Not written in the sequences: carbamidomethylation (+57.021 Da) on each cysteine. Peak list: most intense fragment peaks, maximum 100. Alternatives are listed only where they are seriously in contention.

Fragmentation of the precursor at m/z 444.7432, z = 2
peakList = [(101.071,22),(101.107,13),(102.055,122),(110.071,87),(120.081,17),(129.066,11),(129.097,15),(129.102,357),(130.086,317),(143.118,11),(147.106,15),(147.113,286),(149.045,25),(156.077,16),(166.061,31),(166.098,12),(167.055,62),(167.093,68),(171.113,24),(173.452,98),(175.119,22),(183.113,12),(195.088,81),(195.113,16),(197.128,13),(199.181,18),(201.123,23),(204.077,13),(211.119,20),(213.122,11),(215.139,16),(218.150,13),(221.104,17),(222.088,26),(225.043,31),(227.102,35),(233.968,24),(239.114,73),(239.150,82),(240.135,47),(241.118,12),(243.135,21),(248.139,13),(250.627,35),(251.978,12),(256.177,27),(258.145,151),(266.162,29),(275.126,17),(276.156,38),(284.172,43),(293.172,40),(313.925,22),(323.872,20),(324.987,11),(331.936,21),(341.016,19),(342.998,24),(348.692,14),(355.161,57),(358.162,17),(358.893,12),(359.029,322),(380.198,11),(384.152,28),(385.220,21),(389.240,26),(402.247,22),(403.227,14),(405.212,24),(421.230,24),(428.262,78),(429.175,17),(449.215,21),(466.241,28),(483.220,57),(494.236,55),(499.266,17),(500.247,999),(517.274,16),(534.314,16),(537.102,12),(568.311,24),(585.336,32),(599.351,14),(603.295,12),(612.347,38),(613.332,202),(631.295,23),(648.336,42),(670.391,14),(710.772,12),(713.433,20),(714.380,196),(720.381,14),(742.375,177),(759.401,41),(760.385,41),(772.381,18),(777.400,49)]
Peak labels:
immonium K	101.107
immonium E	102.055
y1-H2O	129.102
y1-NH3	130.086
y1	147.113
internal IE-CO	215.139
b2-NH3	239.150
internal IE	243.135
b4++	250.627
b2	256.177
y2-H2O	258.145
y2	276.156
internal EDI	358.162
b3	385.220
y3	389.240
b4-NH3	483.220
b4	500.247
a5	585.336
b5	613.332
a6	714.380
b6	742.375
y6-NH3	772.381
Sequence: VREDIEK, highly likely, 95%
Modified residues: none; Calculated monoisotopic mass: 887.4712 Da; Error: +0.7 ppm; Share of listed intensity explained: 57%; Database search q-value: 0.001; Protein's organism: Fusobacterium nucleatum; Measured neutral mass: 887.472 Da; Order not fixed by the main ion series: V1-R2

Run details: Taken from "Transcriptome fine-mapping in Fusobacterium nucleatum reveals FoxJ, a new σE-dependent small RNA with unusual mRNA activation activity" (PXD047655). Organism of origin: Fusobacterium nucleatum subsp. nucleatum ATCC 23726. The sample: strain: ATCC 23726; material: cells; genome: NZ_CP028109.1. Protease: trypsin. Spectra were acquired by HCD fragmentation; the instrument was Orbitrap Fusion.